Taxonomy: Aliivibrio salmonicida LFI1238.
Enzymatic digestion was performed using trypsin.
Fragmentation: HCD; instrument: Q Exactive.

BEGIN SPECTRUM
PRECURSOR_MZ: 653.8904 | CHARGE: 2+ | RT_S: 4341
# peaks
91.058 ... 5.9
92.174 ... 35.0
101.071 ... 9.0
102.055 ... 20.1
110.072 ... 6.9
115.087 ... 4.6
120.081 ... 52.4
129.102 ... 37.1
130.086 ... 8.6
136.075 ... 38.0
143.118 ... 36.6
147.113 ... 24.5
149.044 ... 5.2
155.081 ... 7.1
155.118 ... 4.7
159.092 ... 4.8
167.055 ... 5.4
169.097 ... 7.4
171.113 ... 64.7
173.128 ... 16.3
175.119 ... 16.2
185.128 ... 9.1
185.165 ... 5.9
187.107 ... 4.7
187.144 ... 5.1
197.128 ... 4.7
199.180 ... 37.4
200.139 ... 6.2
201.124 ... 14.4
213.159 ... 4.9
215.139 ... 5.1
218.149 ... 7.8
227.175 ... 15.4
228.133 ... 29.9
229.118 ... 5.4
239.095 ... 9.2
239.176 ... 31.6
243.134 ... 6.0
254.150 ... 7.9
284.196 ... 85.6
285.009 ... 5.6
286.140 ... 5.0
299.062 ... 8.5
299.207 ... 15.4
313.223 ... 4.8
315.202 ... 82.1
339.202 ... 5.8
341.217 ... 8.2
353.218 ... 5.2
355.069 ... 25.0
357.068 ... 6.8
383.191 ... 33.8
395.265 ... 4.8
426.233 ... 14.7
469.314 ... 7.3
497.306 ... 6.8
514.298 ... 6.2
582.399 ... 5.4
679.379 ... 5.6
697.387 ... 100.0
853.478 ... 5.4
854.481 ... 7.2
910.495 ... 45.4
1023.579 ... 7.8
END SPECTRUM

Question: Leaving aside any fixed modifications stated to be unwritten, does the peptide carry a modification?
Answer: Modifications to report: none.

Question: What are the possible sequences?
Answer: GLLLGGVPGVEPAK
Estimated confidence: 99%
Alternatives: n/a

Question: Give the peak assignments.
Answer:
697.387  y7
284.196  b3
315.202  y3
171.113  b2
910.495  y10
199.180  internal LL-CO
129.102  y1-H2O
143.118  a2
383.191  internal PGVE
228.133  internal LGG
147.113  y1
102.055  imm(E)
227.175  internal LL
426.233  y4-H2O
201.124  y2-NH3
130.086  y1-NH3
341.217  internal LLGG
254.150  internal GVP
1023.579  y11
218.149  y2
169.097  internal PA
155.081  internal PG
200.139  y2-H2O
679.379  y7-H2O
229.118  internal VE
853.478  y9
353.218  internal VPGV
286.140  internal GVE
197.128  internal VP

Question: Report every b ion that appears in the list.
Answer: b2 and b3.

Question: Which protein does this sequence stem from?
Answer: Alanine dehydrogenase (aladh, B6ENN0), residues 157 to 170.

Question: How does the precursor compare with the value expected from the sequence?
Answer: Error +0.5 ppm vs. calculated m/z 653.8901.

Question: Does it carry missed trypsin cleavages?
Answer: Zero missed sites.